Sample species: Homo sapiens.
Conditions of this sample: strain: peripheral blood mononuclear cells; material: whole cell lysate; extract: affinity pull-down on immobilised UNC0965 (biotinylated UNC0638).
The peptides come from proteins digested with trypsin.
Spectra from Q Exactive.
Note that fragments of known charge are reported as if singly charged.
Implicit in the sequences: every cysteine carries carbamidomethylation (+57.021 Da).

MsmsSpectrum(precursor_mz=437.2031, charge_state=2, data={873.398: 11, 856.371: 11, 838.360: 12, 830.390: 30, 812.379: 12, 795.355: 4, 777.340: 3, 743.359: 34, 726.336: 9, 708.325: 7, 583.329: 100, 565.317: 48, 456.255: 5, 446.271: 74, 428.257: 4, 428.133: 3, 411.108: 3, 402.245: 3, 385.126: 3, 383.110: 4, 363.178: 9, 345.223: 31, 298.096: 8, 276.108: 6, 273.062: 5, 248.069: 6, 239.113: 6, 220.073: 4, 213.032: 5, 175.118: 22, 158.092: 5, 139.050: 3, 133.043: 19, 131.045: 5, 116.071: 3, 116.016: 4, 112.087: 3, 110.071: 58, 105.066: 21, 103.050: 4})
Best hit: [Carbamyl]-SCHTGLR (fairly high)
Modifications: carbamylation on the N-terminus
Precursor mass error: -0.7 ppm
Cleavages seen: 5 of 6
Neutral mass: 872.392 Da
Order not fixed by the main ion series: G5-L6
Matched peaks: {"y1": 175.118, "y3": 345.223, "y4": 446.271, "y5": 583.329, "y6": 743.359, "b1": 131.045, "b3": 428.133, "y1-NH3": 158.092, "y4-H2O": 428.257, "y5-H2O": 565.317, "y6-NH3": 726.336, "y6-H2O(2+)": 363.178, "b2-H2O": 273.062, "a1": 103.050, "precursor": 873.398, "HT internal": 239.113, "CH internal": 298.096, "H immonium": 110.071, "R-NH3 immonium": 112.087, "C(cam) immonium": 133.043}